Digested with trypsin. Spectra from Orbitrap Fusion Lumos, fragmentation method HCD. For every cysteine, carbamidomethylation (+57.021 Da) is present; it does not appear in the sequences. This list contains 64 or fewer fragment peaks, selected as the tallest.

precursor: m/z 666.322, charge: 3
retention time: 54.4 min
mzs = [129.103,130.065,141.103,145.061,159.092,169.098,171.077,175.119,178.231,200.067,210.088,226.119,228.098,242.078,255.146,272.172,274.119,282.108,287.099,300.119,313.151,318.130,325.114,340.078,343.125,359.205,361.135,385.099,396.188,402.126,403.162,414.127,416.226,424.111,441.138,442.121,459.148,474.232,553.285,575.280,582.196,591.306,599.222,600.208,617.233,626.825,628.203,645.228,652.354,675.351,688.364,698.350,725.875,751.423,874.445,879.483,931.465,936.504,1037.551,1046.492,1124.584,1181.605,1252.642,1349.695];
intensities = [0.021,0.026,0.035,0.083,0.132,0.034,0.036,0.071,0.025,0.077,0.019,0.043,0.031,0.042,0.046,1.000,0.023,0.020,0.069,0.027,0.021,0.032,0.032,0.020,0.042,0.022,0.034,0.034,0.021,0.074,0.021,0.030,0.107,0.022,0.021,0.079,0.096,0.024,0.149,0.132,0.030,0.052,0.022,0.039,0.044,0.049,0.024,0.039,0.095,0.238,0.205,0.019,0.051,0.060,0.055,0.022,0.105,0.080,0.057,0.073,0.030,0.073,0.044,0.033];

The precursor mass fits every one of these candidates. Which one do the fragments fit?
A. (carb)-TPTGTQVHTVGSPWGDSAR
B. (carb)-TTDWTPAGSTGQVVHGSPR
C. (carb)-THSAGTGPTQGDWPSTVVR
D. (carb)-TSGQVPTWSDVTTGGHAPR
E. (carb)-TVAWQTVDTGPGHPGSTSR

B

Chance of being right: 90%
Identified fragments: 141.103 PA-CO internal; 145.061 b1; 159.092 W immonium; 169.098 PA internal; 175.119 y1; 226.119 PAG internal; 228.098 b2-H2O; 255.146 y2-NH3; 272.172 y2; 313.151 PAGS internal; 343.125 b3-H2O; 359.205 y3; 361.135 b3; 403.162 TDW internal; 416.226 y4; 553.285 y5; 591.306 y12^2; 626.825 y13^2; 652.354 y6; 675.351 y14^2; 725.875 y15^2; 751.423 y7; 879.483 y8; 936.504 y9; 1037.551 y10; 1124.584 y11; 1181.605 y12; 1252.642 y13; 1349.695 y14